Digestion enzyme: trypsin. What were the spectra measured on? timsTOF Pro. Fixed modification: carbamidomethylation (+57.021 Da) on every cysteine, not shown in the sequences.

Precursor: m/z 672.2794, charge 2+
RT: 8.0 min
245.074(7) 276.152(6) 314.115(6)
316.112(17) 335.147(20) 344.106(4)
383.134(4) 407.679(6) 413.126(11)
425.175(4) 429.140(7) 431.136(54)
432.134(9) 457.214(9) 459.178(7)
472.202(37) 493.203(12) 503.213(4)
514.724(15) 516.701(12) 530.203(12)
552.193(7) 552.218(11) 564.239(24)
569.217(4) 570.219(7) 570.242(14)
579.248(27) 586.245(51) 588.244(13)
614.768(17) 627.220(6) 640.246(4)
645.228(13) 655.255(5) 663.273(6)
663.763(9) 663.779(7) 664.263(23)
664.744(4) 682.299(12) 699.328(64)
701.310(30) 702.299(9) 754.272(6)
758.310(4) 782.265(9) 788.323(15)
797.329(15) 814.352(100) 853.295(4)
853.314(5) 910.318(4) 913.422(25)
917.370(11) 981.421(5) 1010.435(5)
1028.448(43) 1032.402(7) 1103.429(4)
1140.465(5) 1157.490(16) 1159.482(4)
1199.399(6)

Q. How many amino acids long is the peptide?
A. Length: 11 residues.

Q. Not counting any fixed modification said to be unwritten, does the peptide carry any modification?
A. None to report.

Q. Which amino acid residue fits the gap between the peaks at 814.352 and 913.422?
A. For a gap of 99.070, the match is valine (V), with residue mass 99.068.

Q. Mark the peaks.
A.
internal-ED: 245.074
b(3): 316.112
y(2): 335.147
y(6)++: 407.679
b(4)-H2O: 413.126
b(4): 431.136
y(7)++: 457.214
y(3): 472.202
y(8)++: 514.724
b(5): 530.203
y(4)-NH3: 569.217
y(9)-H2O++: 570.242
y(9)++: 579.248
y(4): 586.245
y(10)++: 614.768
b(6)-H2O: 627.220
b(6): 645.228
prec-H2O++: 663.273
prec-NH3++: 663.763
prec-H2O++ isotope: 663.779
y(5)-NH3: 682.299
y(5): 699.328
b(7): 758.310
y(6)-NH3: 797.329
y(6): 814.352
y(7): 913.422
y(8)-H2O: 1010.435
y(8): 1028.448
y(9)-NH3: 1140.465
y(9): 1157.490

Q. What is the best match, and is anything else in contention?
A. {"DAEDVDLNHCR": 0.99}

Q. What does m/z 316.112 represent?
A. The signal at m/z 316.112 is annotated b(3): the first 3 residues (DAE), charge 1+.

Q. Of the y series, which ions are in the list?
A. y2, y3, y4, y5, y6, y7, y8, y9 and y10.

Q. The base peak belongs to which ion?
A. The annotation at m/z 814.352 is y(6), which stands for the last 6 residues (DLNHCR), charge 1+.

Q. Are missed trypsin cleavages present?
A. Zero.